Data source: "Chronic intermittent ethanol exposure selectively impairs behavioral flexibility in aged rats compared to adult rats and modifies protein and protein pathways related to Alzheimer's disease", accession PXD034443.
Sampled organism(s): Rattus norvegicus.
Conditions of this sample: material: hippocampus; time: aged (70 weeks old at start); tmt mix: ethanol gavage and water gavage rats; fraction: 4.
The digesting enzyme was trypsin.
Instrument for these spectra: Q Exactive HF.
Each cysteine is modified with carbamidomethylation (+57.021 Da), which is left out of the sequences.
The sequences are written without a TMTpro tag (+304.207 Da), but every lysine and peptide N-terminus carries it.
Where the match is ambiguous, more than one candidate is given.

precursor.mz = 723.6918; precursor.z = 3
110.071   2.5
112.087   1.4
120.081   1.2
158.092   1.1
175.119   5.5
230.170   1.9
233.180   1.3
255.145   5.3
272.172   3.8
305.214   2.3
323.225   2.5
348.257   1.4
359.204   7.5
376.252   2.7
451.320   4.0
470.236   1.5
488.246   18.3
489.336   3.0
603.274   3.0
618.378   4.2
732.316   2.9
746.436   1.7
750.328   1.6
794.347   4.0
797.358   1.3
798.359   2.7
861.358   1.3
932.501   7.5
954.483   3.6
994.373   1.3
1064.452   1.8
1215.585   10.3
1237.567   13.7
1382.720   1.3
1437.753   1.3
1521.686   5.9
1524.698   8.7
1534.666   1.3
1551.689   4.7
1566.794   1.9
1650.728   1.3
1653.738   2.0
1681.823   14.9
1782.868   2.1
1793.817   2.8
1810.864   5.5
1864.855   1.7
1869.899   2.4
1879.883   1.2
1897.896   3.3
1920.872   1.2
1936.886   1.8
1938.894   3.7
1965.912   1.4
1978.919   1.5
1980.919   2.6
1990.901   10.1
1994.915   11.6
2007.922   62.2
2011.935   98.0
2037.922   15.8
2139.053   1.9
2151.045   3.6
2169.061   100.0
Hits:
1) AIEQADLLQEEDESPR, carrying a sodium ion in place of a proton (+21.982 Da) at an undetermined site - 90%
Ion assignments:
ion	m/z
prec	2169.061
y_4	488.246
b_12	1681.823
y_10	1215.585
y_3	359.204
b_13	1810.864
y_1	175.119
y_2-NH3	255.145
y_13	1551.689
b_3	618.378
y_2	272.172
b_6	954.483
b_14	1897.896
y_5	603.274
b_2	489.336
y_6	732.316
y_15	1793.817
b_1	376.252
a_14	1869.899
cleaved tag	305.214
a_13	1782.868
b_11	1566.794
b_4	746.436
y_4-H2O	470.236
a_1	348.257
imm(R-NH3)	112.087
b_10	1437.753
y_7	861.358
y_13-NH3	1534.666
b_14-H2O	1879.883
y_1-NH3	158.092